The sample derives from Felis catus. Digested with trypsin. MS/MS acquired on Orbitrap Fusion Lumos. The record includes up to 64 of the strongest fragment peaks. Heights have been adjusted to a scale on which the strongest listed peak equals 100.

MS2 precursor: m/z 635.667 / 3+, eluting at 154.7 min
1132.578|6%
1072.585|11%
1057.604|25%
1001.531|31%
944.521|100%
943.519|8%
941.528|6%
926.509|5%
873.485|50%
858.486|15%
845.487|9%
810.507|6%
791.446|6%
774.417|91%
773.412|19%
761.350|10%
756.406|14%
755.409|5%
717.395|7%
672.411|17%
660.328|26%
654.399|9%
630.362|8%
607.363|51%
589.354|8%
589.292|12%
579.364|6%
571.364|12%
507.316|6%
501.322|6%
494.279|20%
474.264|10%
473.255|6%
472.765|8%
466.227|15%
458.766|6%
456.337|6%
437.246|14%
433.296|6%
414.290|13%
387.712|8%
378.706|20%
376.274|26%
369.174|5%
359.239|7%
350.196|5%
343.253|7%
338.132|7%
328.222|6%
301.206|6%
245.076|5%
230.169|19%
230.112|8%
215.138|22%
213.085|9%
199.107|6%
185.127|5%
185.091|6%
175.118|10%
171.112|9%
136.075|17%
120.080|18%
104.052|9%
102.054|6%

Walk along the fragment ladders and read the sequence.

Precursor neutral mass is 1903.979 Da (m/z 635.667, charge state 3+).

y series from the C-terminal end, starting value H2O + H+ (19.018):
y1 175.118: +156.100 = R
y3 359.239: +184.121 = perhaps A + L/I (order unknown)
y4 474.264: +115.025 = D
y5 589.292: +115.028 = a gap consistent with D
y6 660.328: +71.036 = A
y7 773.412: +113.084 = L/I
Subtracting the last y ion from MH+: 1131.57 = an unassigned stretch

Here is the b series, read from the N-terminus and starting from a proton (1.007):
b1 343.253: +342.246 = L/I with the terminal +229.16
b2 456.337: +113.084 = L/I
b3 571.364: +115.027 = D
b4 672.411: +101.047 = T
b 1001.531: +329.120 = an unassigned stretch
b 1132.578: +131.047 = M

Result: [TMT6plex]-LLDT<gap 329.120>MLA<gap 115.028>D<gap 184.121>R, incomplete where a mass is shown. Any L could be I.

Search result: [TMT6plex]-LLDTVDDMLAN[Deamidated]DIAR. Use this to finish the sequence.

329.120 = VDD (calculated 329.122)
115.028 = N[Deamidated] (calculated 115.027)
184.121 = IA (calculated 184.121)
Calculated mass 1903.976 Da; observed 1903.979 Da.

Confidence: 99%
Matched peaks:
b7 1001.531
y6 660.328
y7 773.412
intact tag 230.169
b4 672.411
b3 571.364
y5 589.292
y4 474.264
y1 175.118
b4-18 654.399
imm(M) 104.052
y3 359.239
b1 343.253
b2 456.337
b8 1132.578
y7-18 755.409